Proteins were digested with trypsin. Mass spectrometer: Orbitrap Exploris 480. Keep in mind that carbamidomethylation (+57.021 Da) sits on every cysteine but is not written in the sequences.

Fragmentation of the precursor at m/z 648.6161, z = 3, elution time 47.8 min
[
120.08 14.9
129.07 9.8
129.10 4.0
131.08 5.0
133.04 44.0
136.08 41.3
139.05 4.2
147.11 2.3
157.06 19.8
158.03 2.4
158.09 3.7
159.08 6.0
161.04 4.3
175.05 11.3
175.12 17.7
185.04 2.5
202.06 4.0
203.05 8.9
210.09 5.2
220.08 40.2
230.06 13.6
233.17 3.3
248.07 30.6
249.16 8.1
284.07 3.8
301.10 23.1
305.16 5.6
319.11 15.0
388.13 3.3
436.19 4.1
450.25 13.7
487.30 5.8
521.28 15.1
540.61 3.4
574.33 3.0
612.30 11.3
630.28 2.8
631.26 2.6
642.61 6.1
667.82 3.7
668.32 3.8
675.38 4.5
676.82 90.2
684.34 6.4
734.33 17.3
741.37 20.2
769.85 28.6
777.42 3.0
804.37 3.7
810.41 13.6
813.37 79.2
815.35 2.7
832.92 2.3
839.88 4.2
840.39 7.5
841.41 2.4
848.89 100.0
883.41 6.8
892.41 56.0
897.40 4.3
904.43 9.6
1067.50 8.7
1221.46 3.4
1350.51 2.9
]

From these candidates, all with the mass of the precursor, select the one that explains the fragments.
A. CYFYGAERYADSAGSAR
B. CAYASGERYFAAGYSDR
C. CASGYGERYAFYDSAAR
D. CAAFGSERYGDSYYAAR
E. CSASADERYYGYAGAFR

The answer is E. The b and y ions that match come to 4 for A, 3 for B, 4 for C, 2 for D and 16 for E.

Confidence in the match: firm
Peak assignments:
m/z 120.08: F immonium
m/z 129.07: internal AG
m/z 131.08: internal SA-CO
m/z 133.04: a1
m/z 136.08: Y immonium
m/z 158.09: y1-NH3
m/z 159.08: internal SA
m/z 175.12: y1
m/z 220.08: a2
m/z 230.06: b2-H2O
m/z 248.07: b2
m/z 301.10: b3-H2O
m/z 305.16: y2-NH3
m/z 319.11: b3
m/z 388.13: b4-H2O
m/z 450.25: y4
m/z 521.28: y5
m/z 612.30: y10++
m/z 642.61: precursor-H2O+++
m/z 667.82: y11-H2O++
m/z 668.32: y11-H2O++ isotope
m/z 676.82: y11++
m/z 684.34: y6
m/z 734.33: y12++
m/z 741.37: y7
m/z 769.85: y13++
m/z 804.37: y14-H2O++
m/z 813.37: y14++
m/z 839.88: y15-H2O++
m/z 840.39: y15-H2O++ isotope
m/z 848.89: y15++
m/z 892.41: y16++
m/z 904.43: y8
m/z 1067.50: y9